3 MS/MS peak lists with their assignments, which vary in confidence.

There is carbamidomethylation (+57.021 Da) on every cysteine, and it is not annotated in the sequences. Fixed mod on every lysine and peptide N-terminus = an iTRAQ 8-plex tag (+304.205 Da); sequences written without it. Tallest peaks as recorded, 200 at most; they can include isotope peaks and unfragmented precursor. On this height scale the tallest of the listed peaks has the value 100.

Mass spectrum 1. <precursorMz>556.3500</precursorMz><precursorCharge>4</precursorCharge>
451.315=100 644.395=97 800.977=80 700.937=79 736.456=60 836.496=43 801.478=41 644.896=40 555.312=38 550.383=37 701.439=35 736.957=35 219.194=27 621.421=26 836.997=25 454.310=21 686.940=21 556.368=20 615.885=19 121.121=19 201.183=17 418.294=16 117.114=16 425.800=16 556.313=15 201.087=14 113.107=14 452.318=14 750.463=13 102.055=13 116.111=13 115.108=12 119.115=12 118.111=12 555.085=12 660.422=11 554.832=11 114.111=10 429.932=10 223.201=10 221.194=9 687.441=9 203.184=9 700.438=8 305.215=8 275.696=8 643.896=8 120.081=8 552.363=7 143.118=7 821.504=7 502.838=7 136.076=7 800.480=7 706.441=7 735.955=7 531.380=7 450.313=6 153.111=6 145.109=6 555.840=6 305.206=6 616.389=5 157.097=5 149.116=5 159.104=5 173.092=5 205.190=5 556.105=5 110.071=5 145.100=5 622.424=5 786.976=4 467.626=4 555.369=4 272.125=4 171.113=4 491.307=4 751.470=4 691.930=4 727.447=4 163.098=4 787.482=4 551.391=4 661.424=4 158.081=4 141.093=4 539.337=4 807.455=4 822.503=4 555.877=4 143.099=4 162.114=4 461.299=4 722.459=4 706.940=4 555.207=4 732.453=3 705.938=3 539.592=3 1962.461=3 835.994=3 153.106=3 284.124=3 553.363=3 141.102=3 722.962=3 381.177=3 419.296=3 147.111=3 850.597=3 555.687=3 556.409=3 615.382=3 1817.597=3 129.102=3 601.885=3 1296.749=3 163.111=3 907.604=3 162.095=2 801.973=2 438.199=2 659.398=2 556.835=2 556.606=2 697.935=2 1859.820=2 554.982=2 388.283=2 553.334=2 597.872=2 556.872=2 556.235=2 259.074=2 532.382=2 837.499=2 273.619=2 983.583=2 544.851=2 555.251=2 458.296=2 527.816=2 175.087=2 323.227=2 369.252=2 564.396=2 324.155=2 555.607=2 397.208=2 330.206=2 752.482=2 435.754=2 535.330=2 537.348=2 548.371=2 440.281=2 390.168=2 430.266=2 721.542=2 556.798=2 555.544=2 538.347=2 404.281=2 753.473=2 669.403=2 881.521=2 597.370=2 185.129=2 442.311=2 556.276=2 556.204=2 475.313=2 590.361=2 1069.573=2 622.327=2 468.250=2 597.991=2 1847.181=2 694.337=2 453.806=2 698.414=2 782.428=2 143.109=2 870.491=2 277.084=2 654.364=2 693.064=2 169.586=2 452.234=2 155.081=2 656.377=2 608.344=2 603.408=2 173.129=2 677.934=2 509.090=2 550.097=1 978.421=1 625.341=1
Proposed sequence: LKGPPEGLAEAVK via the M+1 peak (confidence 99%)
Cleavages seen: 11 of 12
Neutral mass: 2221.371 Da (M+1 peak)
Stretches of unproven order: P5-E6
Peak labels: 102.055: Imm-E | 113.107: reporter | 114.111: reporter | 115.108: reporter | 116.111: reporter | 117.114: reporter | 118.111: reporter | 119.115: reporter | 121.121: reporter | 143.118: int. GL-CO | 155.081: int. GP | 171.113: int. GL | 173.092: int. AE-CO | 185.129: int. LA | 201.087: int. AE | 272.125: int. AEA | 275.696: y2(2+) | 284.124: int. PEG | 305.215: tag ion | 324.155: int. PPE | 381.177: int. GPPE | 397.208: int. PEGL | 418.294: b1 | 419.296: b1 M+1 | 425.800: b2(2+) | 451.315: y1 | 452.318: y1 M+1 | 454.310: b3(2+) | 468.250: int. PEGLA | 502.838: b4(2+) | 532.382: y2-H2O | 550.383: y2 | 551.391: y2 M+1 | 603.408: y3-H2O | 615.885: b6(2+) | 616.389: b6(2+) M+1 | 621.421: y3 | 622.424: y3 M+1 | 644.395: b7(2+) | 644.896: b7(2+) M+1 | 691.930: b8-H2O(2+) | 700.937: b8(2+) | 701.439: b8(2+) M+1 | 727.447: b9-H2O(2+) | 732.453: y4-H2O | 736.456: b9(2+) | 736.957: b9(2+) M+1 | 750.463: y4 | 751.470: y4 M+1 | 752.482: y4 M+2 | 753.473: y4 M+3 | 800.977: b10(2+) | 801.478: b10(2+) M+1 | 801.973: b10(2+) M+2 | 821.504: y5 | 822.503: y5 M+1 | 836.496: b11(2+) | 836.997: b11(2+) M+1 | 837.499: b11(2+) M+2 | 850.597: b2 | 1296.749: y10-H2O

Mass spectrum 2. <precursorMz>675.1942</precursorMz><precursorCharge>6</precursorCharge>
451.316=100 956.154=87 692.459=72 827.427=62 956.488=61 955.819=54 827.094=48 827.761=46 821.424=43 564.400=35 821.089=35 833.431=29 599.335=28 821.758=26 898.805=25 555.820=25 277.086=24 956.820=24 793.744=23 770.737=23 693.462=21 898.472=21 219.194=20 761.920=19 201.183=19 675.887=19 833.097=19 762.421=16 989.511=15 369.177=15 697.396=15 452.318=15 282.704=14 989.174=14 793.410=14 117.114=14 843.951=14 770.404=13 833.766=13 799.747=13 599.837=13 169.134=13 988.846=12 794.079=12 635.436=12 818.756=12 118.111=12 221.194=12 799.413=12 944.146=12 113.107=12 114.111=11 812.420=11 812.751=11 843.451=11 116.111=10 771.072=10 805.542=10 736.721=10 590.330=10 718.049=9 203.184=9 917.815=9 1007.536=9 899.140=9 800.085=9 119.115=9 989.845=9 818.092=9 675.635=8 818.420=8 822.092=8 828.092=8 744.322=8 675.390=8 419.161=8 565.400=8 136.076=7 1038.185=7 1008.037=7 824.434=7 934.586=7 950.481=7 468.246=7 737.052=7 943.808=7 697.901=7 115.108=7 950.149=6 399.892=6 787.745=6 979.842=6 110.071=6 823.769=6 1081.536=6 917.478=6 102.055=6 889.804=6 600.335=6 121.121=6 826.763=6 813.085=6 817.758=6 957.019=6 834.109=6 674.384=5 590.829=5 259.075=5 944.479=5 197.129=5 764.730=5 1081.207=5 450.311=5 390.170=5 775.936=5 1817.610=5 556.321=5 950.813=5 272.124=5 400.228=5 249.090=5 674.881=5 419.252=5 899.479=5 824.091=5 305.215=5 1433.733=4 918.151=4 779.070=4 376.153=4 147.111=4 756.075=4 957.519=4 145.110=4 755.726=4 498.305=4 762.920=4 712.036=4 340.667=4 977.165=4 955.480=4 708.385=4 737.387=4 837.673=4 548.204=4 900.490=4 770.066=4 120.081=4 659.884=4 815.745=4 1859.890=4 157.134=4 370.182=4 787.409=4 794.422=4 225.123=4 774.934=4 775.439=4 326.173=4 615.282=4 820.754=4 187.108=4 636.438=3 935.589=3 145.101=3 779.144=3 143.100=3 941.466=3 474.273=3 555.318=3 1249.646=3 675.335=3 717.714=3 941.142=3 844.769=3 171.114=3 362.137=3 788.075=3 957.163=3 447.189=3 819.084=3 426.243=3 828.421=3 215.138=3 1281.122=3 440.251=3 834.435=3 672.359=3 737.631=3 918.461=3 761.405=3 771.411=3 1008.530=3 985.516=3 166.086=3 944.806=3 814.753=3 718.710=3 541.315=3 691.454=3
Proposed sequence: NSGKDSPVEYINTHGTSTPVGDVM[Oxidation]ELGAIK via the M+1 peak (confidence 90%) / NSGKDSPVEYINTHGTSTP[Oxidation]VGDVMELGAIK via the M+1 peak (confidence 5%)
Too few site-determining ions to place the modification firmly.
Cleavages seen: 24 of 29
Neutral mass: 4045.122 Da (M+1 peak)
Stretches of unproven order: S2-K4, P7-V8, I11-N12, P19-V20
Peak labels for the leading candidate: 102.055: Imm-E | 110.071: Imm-H | 113.107: reporter | 114.111: reporter | 115.108: reporter | 116.111: reporter | 117.114: reporter | 118.111: reporter | 119.115: reporter | 121.121: reporter | 136.076: Imm-Y | 169.134: int. PV-CO | 171.114: int. LG | 197.129: int. PV | 249.090: int. M[Oxidation]E-CO | 259.075: int. M[Oxidation]E-H2O | 272.124: int. VGD | 277.086: int. M[Oxidation]E | 282.704: y2(2+) | 305.215: tag ion | 326.173: int. PVE | 362.137: int. DVM[Oxidation] | 369.177: int. PVGD | 370.182: int. PVGD M+1 | 376.153: int. VM[Oxidation]E | 390.170: int. M[Oxidation]EL | 419.161: int. GDVM[Oxidation] | 419.252: b1 | 447.189: int. M[Oxidation]ELG | 451.316: y1 | 452.318: y1 M+1 | 468.246: int. PVGDV | 498.305: b4(2+) | 541.315: y7(2+) | 555.820: b5(2+) | 556.321: b5(2+) M+1 | 564.400: y2 | 565.400: y2 M+1 | 590.330: b6-H2O(2+) | 590.829: b6-H2O(2+) M+1 | 599.335: b6(2+) | 599.837: b6(2+) M+1 | 600.335: b6(2+) M+2 | 615.282: int. PVGDVM[Oxidation] | 635.436: y3 | 636.438: y3 M+1 | 692.459: y4 | 693.462: y4 M+1 | 697.396: b8(2+) | 697.901: b8(2+) M+1 | 717.714: b14(3+) | 718.049: b14(3+) M+1 | 736.721: b15(3+) | 737.052: b15(3+) M+1 | 737.387: b15(3+) M+2 | 761.920: b9(2+) | 762.421: b9(2+) M+1 | 762.920: b9(2+) M+2 | 770.404: b16(3+) | 770.737: b16(3+) M+1 | 771.072: b16(3+) M+2 | 771.411: b16(3+) M+3 | 774.934: y12(2+) | 775.439: y12(2+) M+1 | 775.936: y12(2+) M+2 | 787.409: y20(3+) | 787.745: y20(3+) M+1 | 788.075: y20(3+) M+2 | 799.413: b17(3+) | 799.747: b17(3+) M+1 | 800.085: b17(3+) M+2 | 805.542: y5 | 833.097: b18(3+) | 833.431: b18(3+) M+1 | 833.766: b18(3+) M+2 | 834.109: b18(3+) M+3 | 843.451: b10(2+) | 843.951: b10(2+) M+1 | 898.472: b20(3+) | 898.805: b20(3+) M+1 | 899.140: b20(3+) M+2 | 899.479: b20(3+) M+3 | 917.478: b21(3+) | 917.815: b21(3+) M+1 | 918.151: b21(3+) M+2 | 934.586: y6 | 935.589: y6 M+1 | 950.149: y24(3+) | 950.481: y24(3+) M+1 | 950.813: y24(3+) M+2 | 955.819: b22(3+) | 956.154: b22(3+) M+1 | 956.488: b22(3+) M+2 | 956.820: b22(3+) M+3 | 957.019: b12(2+) | 957.519: b12(2+) M+1 | 988.846: b23(3+) | 989.174: b23(3+) M+1 | 989.511: b23(3+) M+2 | 989.845: b23(3+) M+3 | 1007.536: b13(2+) | 1008.037: b13(2+) M+1 | 1008.530: b13(2+) M+2

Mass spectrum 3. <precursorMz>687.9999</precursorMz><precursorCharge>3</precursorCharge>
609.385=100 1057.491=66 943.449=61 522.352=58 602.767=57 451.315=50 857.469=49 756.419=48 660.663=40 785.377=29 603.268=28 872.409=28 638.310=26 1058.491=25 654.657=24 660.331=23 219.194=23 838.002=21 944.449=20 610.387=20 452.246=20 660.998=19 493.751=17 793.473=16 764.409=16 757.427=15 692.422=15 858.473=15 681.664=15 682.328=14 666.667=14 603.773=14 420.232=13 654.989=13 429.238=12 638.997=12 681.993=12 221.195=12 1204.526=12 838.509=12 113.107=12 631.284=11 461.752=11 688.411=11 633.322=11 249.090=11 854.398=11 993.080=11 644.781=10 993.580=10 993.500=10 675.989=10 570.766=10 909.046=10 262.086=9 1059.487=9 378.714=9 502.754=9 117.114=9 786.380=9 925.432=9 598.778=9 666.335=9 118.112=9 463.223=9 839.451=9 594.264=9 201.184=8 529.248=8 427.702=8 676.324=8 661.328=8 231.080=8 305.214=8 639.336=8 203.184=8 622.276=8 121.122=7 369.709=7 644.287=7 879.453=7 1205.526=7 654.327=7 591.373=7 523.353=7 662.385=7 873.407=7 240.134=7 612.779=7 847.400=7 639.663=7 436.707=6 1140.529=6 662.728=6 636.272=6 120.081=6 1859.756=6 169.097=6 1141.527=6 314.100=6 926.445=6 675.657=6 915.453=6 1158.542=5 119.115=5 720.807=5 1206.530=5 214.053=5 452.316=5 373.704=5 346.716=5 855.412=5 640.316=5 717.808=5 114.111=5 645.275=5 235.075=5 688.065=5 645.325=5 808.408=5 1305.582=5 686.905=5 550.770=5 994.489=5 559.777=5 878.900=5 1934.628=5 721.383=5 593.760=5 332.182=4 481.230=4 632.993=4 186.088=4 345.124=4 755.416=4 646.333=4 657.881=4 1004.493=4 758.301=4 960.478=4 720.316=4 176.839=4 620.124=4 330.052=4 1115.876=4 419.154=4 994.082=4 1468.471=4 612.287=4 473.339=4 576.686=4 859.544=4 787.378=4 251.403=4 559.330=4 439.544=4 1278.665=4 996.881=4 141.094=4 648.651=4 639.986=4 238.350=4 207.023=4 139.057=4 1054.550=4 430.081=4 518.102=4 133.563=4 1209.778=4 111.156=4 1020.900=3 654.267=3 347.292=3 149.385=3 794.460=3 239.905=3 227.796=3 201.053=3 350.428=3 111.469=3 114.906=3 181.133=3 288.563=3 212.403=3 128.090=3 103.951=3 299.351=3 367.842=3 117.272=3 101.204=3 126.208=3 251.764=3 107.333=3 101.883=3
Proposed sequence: unknown
Neutral mass: 2060.978 Da

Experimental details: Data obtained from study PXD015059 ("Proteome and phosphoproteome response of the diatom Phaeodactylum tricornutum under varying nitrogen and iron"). Sample source (organism): Phaeodactylum tricornutum. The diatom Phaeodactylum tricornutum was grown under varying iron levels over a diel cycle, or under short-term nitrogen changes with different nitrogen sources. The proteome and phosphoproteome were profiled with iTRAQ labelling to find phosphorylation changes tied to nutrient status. Acquisition was done on LTQ Orbitrap Velos.